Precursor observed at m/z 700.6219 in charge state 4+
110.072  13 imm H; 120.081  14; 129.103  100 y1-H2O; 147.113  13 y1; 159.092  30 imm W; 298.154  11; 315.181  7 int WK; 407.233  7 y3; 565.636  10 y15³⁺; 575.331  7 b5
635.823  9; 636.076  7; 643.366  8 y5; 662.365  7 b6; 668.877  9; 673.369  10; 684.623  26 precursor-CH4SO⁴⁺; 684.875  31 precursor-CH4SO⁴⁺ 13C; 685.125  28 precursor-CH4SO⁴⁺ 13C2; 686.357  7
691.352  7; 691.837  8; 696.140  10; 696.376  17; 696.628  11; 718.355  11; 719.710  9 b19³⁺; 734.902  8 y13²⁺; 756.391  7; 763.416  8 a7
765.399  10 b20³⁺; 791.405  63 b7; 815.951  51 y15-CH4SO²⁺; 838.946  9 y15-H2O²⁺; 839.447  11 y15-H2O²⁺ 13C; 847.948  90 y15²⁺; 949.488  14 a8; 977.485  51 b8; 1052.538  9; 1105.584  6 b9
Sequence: YRALASEWKPEIRLPSGSDHVM[Oxidation]LK
Assignment confidence: 90%
PTMs: oxidation on M22
Molecular formula: C125H199N35O36S
Calculated mass: 2798.4538 Da
Mass error: +1.7 ppm
Bond coverage: 10 of 23
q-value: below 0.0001
Source protein: Neural cell adhesion molecule 1 (Ncam1, P13595)
Observed mass: 2798.458 Da

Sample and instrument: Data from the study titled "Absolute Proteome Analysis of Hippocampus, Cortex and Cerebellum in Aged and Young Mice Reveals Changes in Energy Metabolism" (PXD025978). Source organism: Mus musculus. Experimental condition: strain: C57BL/10J; extract: SDS lysate, MED FASP LysC and trypsin digest. Protein digestion was performed with trypsin. Setup: Q Exactive HF, HCD.